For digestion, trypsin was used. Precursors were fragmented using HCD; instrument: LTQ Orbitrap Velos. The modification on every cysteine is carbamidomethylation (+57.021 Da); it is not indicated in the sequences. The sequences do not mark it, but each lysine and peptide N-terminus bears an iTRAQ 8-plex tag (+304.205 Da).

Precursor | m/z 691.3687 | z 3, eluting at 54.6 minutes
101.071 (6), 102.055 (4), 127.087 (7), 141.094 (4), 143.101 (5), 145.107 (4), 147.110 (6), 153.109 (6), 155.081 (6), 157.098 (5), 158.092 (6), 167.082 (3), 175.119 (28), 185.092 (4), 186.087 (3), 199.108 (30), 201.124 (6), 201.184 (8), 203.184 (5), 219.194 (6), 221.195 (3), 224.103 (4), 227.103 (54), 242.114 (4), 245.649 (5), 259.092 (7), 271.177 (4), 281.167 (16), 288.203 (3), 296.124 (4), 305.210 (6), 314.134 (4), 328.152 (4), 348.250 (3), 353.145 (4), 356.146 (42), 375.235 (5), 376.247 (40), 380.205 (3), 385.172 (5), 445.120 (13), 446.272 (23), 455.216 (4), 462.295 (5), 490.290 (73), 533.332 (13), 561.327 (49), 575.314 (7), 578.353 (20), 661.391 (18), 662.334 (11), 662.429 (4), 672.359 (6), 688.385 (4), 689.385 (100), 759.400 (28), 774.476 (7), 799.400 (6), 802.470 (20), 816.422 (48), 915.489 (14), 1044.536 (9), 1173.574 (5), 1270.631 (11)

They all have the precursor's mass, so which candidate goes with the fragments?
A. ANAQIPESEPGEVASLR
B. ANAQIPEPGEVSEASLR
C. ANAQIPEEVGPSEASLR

The answer is C. Count the b and y ions that match: 12 for A, 14 for B and 17 for C.

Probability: 99%
Marked peaks: 689.385: b4, 490.290: b2, 227.103: PE internal, 561.327: b3, 816.422: y8, 356.146: PEE internal, 376.247: b1, 199.108: PE-CO internal, 175.119: y1, 759.400: y7, 446.272: y4, 802.470: b5, 661.391: a4, 915.489: y9, 533.332: a3, 1270.631: y12, 1044.536: y10, 259.092: EE internal, 127.087: GP-CO internal, 575.314: y5, 774.476: a5, 305.210: cleaved tag, 158.092: y1-NH3, 101.071: imm(Q), 155.081: GP internal, 201.124: SL internal, 672.359: b4-NH3, 799.400: y8-NH3, 462.295: a2, 157.098: VG internal, 375.235: y3, 385.172: PSEA internal, 1173.574: y11, 102.055: imm(E), 242.114: GPS internal, 314.134: PSE internal, 296.124: PSE-H2O internal, 185.092: PS internal, 224.103: GPS-H2O internal, 455.216: PEEV internal, 271.177: y2-NH3, 186.087: NA internal, 167.082: PS-H2O internal, 348.250: a1, 288.203: y2, 380.205: y7²⁺